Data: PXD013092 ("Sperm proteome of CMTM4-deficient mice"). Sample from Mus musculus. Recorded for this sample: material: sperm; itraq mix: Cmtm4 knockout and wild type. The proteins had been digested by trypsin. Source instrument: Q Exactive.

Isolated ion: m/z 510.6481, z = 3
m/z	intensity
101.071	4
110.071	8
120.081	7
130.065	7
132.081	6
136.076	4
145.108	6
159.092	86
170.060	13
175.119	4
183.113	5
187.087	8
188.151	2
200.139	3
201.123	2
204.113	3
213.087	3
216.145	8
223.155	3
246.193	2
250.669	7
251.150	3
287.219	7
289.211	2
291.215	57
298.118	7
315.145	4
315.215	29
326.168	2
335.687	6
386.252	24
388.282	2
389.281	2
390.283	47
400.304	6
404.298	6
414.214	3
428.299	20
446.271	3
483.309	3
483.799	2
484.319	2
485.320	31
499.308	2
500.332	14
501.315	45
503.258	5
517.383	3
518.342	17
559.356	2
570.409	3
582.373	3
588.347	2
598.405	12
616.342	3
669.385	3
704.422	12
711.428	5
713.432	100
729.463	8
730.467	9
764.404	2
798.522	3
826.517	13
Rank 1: [iTRAQ4plex]-AVLGLDLWQVK[iTRAQ4plex]
Confidence: very high
PTMs: an iTRAQ 4-plex tag on the N-terminus and an iTRAQ 4-plex tag on K11 | Chemical formula: C67[13C]6H120N16[15N]2O17 | Theoretical neutral mass: 1528.9221 Da | Bonds covered: 10 of 10 | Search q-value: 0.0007 | Species: Mus musculus | Cleavage: one end was not made by the enzyme
Fragment matches: 713.432 = b(6); 159.092 = Imm-W; 291.215 = y(1); 390.283 = y(2); 501.315 = y(3)-NH3; 485.320 = b(4); 315.215 = b(2); 428.299 = b(3); 518.342 = y(3); 500.332 = y(3)-H2O; 826.517 = b(7); 704.422 = y(4); 598.405 = b(5); 216.145 = b(1); 287.219 = a(2); 145.108 = tag ion; 400.304 = a(3); 101.071 = Imm-Q; 315.145 = int WQ; 570.409 = a(5); 798.522 = a(7); 414.214 = int WQV; 188.151 = a(1)